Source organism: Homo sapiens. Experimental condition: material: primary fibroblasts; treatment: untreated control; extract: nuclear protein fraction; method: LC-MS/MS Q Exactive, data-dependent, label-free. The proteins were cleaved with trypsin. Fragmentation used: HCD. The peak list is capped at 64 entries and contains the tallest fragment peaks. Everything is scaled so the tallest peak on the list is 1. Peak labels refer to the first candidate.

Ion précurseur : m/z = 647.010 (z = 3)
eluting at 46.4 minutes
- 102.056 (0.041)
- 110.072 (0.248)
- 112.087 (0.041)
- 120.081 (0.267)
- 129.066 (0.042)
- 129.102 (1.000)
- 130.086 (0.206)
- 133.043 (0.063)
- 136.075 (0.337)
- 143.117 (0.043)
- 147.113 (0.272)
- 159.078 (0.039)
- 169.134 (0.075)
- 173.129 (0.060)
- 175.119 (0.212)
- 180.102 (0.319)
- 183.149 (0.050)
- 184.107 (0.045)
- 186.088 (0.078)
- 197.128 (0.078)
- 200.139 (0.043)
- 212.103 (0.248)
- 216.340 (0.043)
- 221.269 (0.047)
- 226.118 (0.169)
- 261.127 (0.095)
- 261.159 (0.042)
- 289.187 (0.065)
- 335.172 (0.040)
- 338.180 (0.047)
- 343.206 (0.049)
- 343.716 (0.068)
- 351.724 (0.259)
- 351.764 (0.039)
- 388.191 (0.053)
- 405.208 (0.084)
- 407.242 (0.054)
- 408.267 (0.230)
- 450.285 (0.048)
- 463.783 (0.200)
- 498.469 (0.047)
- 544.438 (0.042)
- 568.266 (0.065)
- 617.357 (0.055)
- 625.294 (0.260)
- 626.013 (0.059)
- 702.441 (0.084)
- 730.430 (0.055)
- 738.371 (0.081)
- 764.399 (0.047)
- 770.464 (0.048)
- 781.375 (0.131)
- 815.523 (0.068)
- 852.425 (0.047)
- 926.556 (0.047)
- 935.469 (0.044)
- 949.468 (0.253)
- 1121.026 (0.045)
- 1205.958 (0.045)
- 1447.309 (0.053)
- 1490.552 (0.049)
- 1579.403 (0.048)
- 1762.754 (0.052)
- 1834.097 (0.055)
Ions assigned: 147.113 (y1 +K), 261.159 (y2 +N), 405.208 (y4 +GS), 568.266 (y5 +Y), 625.294 (y6 +G), 738.371 (y7 +I), 852.425 (y8 +N), 949.468 (y9 +P), 617.357 (b5), 730.430 (b6 +I), 129.102 (y1-H2O), 130.086 (y1-NH3), 926.556 (b8-CH4SO), 702.441 (a6), 112.087 (immonium R-NH3), 120.081 (immonium F), 136.075 (immonium Y)
Peptide: RFKGQILM(+15.99)PNIGYGSNK
Match confidence: 99%
Formula: C86H139N25O24S | Calculated monoisotopic mass: 1938.0146 Da | Species: Homo sapiens | Measured neutral mass: 1938.008 Da